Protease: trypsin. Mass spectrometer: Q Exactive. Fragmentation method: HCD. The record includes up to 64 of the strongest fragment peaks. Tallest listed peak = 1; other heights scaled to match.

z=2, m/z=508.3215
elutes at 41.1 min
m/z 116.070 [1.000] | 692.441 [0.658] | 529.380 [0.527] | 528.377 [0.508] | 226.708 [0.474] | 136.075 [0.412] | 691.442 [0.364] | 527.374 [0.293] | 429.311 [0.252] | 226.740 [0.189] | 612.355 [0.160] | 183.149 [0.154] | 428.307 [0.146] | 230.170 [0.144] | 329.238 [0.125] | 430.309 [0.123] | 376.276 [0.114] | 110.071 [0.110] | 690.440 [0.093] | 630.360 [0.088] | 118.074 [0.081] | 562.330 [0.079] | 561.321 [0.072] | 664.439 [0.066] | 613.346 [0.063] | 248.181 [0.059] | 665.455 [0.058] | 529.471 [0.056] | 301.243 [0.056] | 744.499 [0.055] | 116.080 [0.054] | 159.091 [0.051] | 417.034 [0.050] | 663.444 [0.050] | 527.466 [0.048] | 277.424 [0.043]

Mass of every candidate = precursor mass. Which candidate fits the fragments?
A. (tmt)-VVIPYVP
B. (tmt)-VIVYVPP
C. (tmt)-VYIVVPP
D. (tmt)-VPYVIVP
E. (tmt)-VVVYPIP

E, i.e. (tmt)-VVVYPIP. In terms of matched b and y ions, the counts are 3 for A, 2 for B, 2 for C, 2 for D and 5 for E.

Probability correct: 0.99
Fragment ions: 116.070 y1, 329.238 b1, 428.307 b2, 527.374 b3, 690.440 b4, 301.243 a1, 136.075 imm(Y), 230.170 whole tag